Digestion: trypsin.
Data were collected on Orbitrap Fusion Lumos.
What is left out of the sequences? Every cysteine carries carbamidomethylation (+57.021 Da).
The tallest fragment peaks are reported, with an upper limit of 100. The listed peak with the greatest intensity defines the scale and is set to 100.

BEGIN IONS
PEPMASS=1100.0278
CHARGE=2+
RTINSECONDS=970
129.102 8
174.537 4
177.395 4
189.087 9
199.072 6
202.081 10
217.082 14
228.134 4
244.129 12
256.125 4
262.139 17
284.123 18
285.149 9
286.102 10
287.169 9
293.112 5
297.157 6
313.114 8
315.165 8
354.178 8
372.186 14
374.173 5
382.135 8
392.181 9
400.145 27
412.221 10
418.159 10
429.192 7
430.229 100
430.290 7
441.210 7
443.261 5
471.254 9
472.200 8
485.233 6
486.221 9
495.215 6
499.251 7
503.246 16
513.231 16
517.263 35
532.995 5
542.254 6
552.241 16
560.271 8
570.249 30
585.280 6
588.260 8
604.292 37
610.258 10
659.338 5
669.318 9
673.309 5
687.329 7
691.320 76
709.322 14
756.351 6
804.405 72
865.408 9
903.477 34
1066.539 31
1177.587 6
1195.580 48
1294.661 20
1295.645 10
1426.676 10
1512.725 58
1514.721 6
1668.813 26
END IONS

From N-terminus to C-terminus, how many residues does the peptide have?
The peptide is 22 residues long.

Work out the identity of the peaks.
129.10  y1-H2O+
189.09  a2+
199.07  b2-H2O+
202.08  int(SGG)
217.08  b2+
228.13  int(GGL)
244.13  y2-H2O+
262.14  y2+
284.12  int(PAD)
286.10  b3-H2O+
293.11  int(EY)
315.17  y3-H2O+
374.17  int(VEY-H2O)
392.18  int(VEY)
400.15  b5-H2O+
412.22  y4-H2O+
418.16  b5+
430.23  y4+
499.25  y5-H2O+
513.23  b6-H2O+
517.26  y5+
570.25  b7-H2O+
588.26  b7+
604.29  y6+
659.34  a8+
669.32  b8-H2O+
673.31  y7-H2O+
687.33  b8+
691.32  y7+
756.35  b9-H2O+
804.41  y8+
903.48  y9+
1066.54  y10+
1195.58  y11+
1294.66  y12+
1512.73  y14+
1668.81  y16+

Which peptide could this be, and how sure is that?
1. SESGGLGVSMVEYVLSSSPADK 0.99

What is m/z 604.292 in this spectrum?
The signal at m/z 604.292 is annotated y6+: the last 6 residues (SSPADK), charge 1+.